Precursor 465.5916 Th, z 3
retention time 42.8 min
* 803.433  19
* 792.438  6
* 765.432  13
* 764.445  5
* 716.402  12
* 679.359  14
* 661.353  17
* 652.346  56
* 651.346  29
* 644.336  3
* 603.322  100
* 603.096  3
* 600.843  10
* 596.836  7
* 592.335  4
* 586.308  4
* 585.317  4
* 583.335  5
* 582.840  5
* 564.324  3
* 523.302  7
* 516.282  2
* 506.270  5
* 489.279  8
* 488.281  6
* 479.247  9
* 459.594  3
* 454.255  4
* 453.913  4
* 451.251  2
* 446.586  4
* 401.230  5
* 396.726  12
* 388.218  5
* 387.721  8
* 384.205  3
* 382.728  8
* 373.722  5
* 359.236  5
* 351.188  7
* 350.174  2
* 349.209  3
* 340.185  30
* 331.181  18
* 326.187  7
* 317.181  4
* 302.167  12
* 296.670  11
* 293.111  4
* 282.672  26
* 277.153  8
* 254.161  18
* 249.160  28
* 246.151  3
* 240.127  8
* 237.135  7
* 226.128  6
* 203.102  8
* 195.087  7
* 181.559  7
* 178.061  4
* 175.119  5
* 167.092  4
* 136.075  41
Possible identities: {"GHRQLSLPRFPS": 0.99}
Elemental formula: C62H99N21O16
Theoretical neutral mass: 1393.7579 Da
Cleavages seen: 10 of 11
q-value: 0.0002
Taxon: Homo sapiens
Neutral mass: 1393.753 Da
Residues the ladder does not order: P11-S12
Identified fragments:
mz,ion
203.102,y2
350.174,y3
506.270,y4
603.322,y5
302.167,y5^2
716.402,y6
803.433,y7
600.843,y10^2
446.586,y11^3
195.087,b2
351.188,b3
479.247,b4
240.127,b4^2
592.335,b5
296.670,b5^2
679.359,b6
340.185,b6^2
792.438,b7
396.726,b7^2
523.302,b9^2
596.836,b10^2
585.317,y5-H2O
661.353,b6-H2O
331.181,b6-H2O^2
387.721,b7-H2O^2
388.218,b7-NH3^2
167.092,a2
451.251,a4
764.445,a7
459.594,precursor-H2O^3
254.161,PR internal
401.230,PRF internal

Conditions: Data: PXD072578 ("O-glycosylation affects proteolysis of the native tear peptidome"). This sample is of Homo sapiens origin. Experimental condition: material: tear fluid; extract: endogenous peptides (10 kDa filtrate). No digest: the peptides were measured without adding a protease. The spectra come from Orbitrap Eclipse, and fragmentation was by HCD.